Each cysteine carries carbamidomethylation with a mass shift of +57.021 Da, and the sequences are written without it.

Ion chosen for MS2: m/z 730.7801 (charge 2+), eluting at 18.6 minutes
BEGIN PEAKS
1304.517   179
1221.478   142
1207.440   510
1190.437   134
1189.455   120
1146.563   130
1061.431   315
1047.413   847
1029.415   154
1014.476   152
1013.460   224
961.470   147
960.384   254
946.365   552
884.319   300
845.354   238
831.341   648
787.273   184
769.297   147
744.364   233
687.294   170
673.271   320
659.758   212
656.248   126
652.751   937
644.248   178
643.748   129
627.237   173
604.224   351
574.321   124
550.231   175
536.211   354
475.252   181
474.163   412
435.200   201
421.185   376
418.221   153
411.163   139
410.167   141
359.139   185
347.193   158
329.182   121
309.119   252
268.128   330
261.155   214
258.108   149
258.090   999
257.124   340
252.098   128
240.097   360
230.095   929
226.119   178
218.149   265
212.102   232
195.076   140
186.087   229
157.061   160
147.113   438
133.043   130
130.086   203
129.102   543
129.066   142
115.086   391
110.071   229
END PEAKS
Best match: [Acetyl]-NPCTDGTHDCNK (confidence 99%)
Molecular formula: C55H85N19O24S2
Theoretical neutral mass: 1459.5456 Da
Error: +0.0 ppm
Matched intensity: 57%
Cleavages seen: 10 of 11
Source protein: Thrombospondin-1 (THBS1, P07996)
Residues: 648-659
Organism: Homo sapiens
Measured neutral mass: 1459.546 Da
Ions assigned:
  147.11 y1
  261.16 y2
  421.19 y3
  536.21 y4
  673.27 y5
  831.34 y7
  946.37 y8
  1047.41 y9
  1207.44 y10
  604.22 y10++
  652.75 y11++
  157.06 b1
  129.10 y1-H2O
  130.09 y1-NH3
  656.25 y5-NH3
  643.75 y11-H2O++
  129.07 a1
  226.12 a2
  230.10 int(PC-CO)
  258.09 int(PC)
  359.14 int(PCT)
  411.16 int(DGTH)
  474.16 int(PCTD)
  110.07 imm H
  133.04 imm C(cam)
  644.25 y11-H2O++ isotope

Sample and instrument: The sample comes from Homo sapiens. The sample: clinical group: histologically normal; time: adult; material: platelets; extract: SDS-PAGE gel protein fractionation; method: gel fractionation, LTQ Orbitrap Elite; fraction: 03. Enzyme: trypsin. For these spectra the fragmentation method was HCD.